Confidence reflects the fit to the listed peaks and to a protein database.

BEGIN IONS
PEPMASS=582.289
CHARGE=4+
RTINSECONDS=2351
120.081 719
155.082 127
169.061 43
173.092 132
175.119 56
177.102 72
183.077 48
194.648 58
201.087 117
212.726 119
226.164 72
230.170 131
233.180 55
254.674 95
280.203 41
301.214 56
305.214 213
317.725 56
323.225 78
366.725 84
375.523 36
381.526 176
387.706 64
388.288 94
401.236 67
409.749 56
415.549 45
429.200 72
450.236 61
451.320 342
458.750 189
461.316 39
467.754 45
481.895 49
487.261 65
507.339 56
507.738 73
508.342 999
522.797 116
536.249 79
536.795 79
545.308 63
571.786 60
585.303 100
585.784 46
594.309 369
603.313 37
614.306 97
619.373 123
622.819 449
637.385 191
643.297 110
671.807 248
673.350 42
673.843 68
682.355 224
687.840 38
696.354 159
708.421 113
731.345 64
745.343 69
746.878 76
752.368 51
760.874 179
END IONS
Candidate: (tmtpro)-RRDS(ph)DGVDGFEAEGK(tmtpro) [0.99]
Cleavages seen: 12 of 14; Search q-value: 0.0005; Protein: Zinc finger RNA-binding protein (Zfr, O88532); Organism: Mus musculus
Explained peaks: 451.320 = y1 | 226.164 = y1++ | 508.342 = y2 | 254.674 = y2++ | 637.385 = y3 | 708.421 = y4 | 461.316 = b1 | 366.725 = b3++ | 507.738 = b5++ | 536.249 = b6++ | 585.784 = b7++ | 643.297 = b8++ | 429.200 = b8+++ | 671.807 = b9++ | 745.343 = b10++ | 619.373 = y3-H2O | 401.236 = b4-H3PO4++ | 458.750 = b5-H3PO4++ | 487.261 = b6-H3PO4++ | 536.795 = b7-H3PO4++ | 594.309 = b8-H3PO4++ | 622.819 = b9-H3PO4++ | 696.354 = b10-H3PO4++ | 760.874 = b11-H3PO4++ | 173.092 = internal EA-CO | 183.077 = internal EA-H2O | 201.087 = internal EA | 120.081 = Imm-F | 305.214 = cleaved tag

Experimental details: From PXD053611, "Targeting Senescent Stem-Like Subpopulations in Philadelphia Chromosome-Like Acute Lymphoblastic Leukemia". The sample was obtained from Mus musculus. Protein digestion was performed with trypsin. How were the spectra acquired? On Q Exactive HF, using HCD.